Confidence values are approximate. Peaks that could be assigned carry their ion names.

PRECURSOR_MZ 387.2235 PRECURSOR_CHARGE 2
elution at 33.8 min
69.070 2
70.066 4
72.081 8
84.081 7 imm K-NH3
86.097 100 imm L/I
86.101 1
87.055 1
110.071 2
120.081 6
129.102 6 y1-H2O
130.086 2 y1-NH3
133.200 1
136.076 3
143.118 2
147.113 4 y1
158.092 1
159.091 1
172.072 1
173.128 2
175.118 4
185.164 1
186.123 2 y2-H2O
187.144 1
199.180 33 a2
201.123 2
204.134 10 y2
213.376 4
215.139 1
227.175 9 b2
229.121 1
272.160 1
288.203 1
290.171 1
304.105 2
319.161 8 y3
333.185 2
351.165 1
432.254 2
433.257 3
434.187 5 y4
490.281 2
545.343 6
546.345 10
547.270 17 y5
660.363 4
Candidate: ILLDDGK (0.70); alternatively LLLDDGK (0.25)
Observed mass: 772.432 Da

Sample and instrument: Organism of origin: Maribacter sp. MAR_2009_72. Experimental condition: strain: MAR_2009_72 (DSM 29384); material: cells; medium: HaHa_100V with 0.3 g/L casamino acids; treatment: galactose; dose: 2 g/L; time: harvest at OD600 0.25. Enzymatic digestion was performed using trypsin. Instrument used: Q Exactive HF. Fragmentation used: HCD.